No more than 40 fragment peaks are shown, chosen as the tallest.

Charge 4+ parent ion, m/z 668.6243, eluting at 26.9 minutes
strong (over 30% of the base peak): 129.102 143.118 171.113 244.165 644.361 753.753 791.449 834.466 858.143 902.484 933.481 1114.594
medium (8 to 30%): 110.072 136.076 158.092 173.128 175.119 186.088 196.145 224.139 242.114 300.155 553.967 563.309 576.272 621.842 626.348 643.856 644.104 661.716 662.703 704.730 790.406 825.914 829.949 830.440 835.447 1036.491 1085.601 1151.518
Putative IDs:
- VAELFEARKPKDACTIARVEGIVR, 90%
Molecular formula: C117H199N35O34S | Calculated monoisotopic mass: 2670.4639 Da | Precursor mass error: +1.6 ppm | Explained intensity: 52% | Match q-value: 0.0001
Peak assignments:
143.12: a2
158.09: y1-NH3
171.11: b2
175.12: y1
300.16: b3
643.86: y23 4+
644.10: y23 4+ M+1
644.36: y12 2+
661.72: y18 3+
704.73: y19 3+
753.75: y20 3+
791.45: y21 3+
830.44: b15 2+
834.47: y22 3+
858.14: y23 3+
1114.59: b20 2+

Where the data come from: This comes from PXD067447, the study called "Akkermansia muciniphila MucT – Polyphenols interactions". Organism: Akkermansia muciniphila ATCC BAA-835. Sample conditions: strain: MucT (ATCC BAA-835); material: cells; medium: basal medium; treatment: vehicle control; time: 12 h. Digest: trypsin. Spectra from Orbitrap Exploris 480, fragmentation method HCD.